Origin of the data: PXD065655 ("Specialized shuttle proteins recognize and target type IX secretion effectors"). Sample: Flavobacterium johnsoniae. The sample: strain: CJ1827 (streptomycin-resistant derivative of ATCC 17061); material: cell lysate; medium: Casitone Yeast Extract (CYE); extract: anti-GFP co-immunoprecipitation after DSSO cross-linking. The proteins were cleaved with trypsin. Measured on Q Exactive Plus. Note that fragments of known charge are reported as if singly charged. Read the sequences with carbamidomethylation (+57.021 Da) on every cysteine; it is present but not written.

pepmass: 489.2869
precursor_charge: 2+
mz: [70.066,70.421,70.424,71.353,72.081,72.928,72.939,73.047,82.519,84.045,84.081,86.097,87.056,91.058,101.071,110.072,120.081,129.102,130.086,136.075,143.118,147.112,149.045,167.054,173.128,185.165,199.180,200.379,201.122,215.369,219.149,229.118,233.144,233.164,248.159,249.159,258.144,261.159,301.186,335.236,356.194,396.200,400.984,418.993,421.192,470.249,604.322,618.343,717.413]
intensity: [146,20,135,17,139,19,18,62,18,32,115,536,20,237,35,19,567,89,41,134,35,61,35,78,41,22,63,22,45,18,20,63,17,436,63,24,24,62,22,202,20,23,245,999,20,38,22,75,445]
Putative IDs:
* FIVELQTK (leaning)
* FLVGIVDSK (doubtful)
The evidence is split between these peptides.
Annotation, taking the likeliest candidate: Imm-V = 72.081 | Imm-E-H2O = 84.045 | Imm-K-NH3 = 84.081 | Imm-L/I = 86.097 | Imm-Q = 101.071 | Imm-F = 120.081 | y1-H2O = 129.102 | y1-NH3 = 130.086 | y1 = 147.112 | internal VE-CO = 201.122 | internal VE = 229.118 | a2 = 233.164 | y2 = 248.159 | b2 = 261.159 | y5 = 618.343 | y6 = 717.413